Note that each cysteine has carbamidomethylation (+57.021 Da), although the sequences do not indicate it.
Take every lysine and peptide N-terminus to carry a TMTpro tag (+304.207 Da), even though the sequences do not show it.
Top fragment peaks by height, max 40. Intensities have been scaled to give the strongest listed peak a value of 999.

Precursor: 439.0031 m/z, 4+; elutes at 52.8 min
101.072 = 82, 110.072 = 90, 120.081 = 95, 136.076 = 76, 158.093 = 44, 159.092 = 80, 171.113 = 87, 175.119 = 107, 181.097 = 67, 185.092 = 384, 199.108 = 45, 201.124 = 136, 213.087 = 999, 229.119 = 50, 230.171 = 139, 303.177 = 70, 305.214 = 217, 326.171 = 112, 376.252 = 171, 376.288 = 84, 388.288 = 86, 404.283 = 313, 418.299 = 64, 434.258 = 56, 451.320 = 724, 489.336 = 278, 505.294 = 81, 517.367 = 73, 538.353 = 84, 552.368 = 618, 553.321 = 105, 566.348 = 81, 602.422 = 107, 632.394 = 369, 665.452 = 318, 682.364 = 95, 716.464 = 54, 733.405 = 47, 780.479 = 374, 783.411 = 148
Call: VLDIQPTEIHQR (99%)
PTMs: only the fixed ones | Theoretical neutral mass: 1751.9855 Da | Error: -1.2 ppm | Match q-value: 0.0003 | Observed mass: 1751.983 Da
Fragment ions:
b3 632.394
b1 404.283
whole tag 305.214
y6 783.411
y1 175.119
y4 553.321
y5 682.364
imm H 110.072
a1 376.288
imm Q 101.072
b2 517.367
y2 303.177
y1-NH3 158.093

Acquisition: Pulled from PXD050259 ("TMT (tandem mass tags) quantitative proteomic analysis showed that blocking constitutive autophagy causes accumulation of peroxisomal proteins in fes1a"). The sample was obtained from Arabidopsis thaliana. The study asks how autophagy contributes to acquired thermotolerance in Arabidopsis lacking the HSP70 co-chaperone FES1a. atg7 and atg7 fes1a seedlings were heat-acclimated, exposed to lethal heat stress and allowed to recover for 24 h, with unstressed seedlings as controls, in three biological replicates. Proteomes were compared by TMT quantitative proteomics. Experimental condition: material: seedlings; medium: MS solid medium. Protein cleavage by trypsin. The instrument in this experiment was Q Exactive HF; ions were fragmented by HCD.